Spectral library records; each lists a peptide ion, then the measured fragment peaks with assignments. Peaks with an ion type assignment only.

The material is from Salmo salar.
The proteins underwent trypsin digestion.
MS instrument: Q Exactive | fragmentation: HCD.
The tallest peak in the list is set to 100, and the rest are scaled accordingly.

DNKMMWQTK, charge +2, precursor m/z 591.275
84.045 9 immonium Q-NH3
84.082 60 immonium K-NH3
88.040 11 a1
101.072 9 immonium Q
101.108 2 immonium K
104.054 7 immonium M
129.102 100 y1-H2O
130.087 15 y1-NH3
147.112 17 y1
159.092 25 immonium W
202.081 2 a2
212.103 3 internal QT-H2O
213.050 6 b2-NH3
230.077 7 b2
230.113 2 internal QT
230.150 6 y2-H2O
236.103 5 b4-H2O^2
248.160 30 y2
263.088 3 internal MM
290.133 2 internal MW-CO
315.144 12 internal WQ
318.126 8 internal MW
340.162 3 b3-H2O
341.145 9 b3-NH3
358.169 4 b3
358.208 12 y3-H2O
359.191 13 y3-NH3
376.219 10 y3
446.184 7 internal MWQ
449.167 5 internal MMW
468.228 3 y7-NH3^2
471.201 6 b4-H2O
472.185 9 b4-NH3
476.740 9 y7^2
489.212 8 b4
533.762 3 y8^2
547.233 2 internal MWQT
562.298 18 y4
582.765 6 p-NH3^2
620.250 4 b5
675.328 2 y5-H2O
693.338 27 y5
824.378 29 y6
952.470 6 y7
ID confidence: almost certain, 99%

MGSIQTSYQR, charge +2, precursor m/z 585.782
86.098 100 immonium L/I
104.054 23 immonium M
175.119 28 y1
189.069 27 b2
258.090 19 b3-H2O
276.102 21 b3
654.323 60 y5
782.369 59 y6
ID confidence: almost certain, 99%

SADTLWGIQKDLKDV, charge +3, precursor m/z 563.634
131.082 100 a2
143.118 4 internal GI-CO
159.076 40 b2
159.091 41 immonium W
171.113 4 internal GI
187.071 3 internal AD
187.144 14 internal TL-CO
189.087 4 internal DT-CO
199.071 4 internal DT-H2O
215.139 3 internal TL
217.082 19 internal DT
233.114 3 y2
242.150 3 internal IQ
242.186 3 internal LK
244.107 8 internal WG
244.130 3 internal KD
272.173 8 internal LW-CO
274.103 10 b3
288.117 4 internal ADT
299.171 3 internal GIQ
300.170 3 internal LW
357.143 4 b4-H2O
357.190 4 internal LWG
361.207 9 y3
375.149 3 b4
474.291 3 y4
485.249 4 internal WGIQ
601.332 14 y10^2
717.414 5 y6
828.453 8 y7-NH3
845.475 4 y7
958.552 4 y8
997.563 3 y9-H2O
1015.570 18 y9
1201.660 8 y10
ID confidence: almost certain, 99%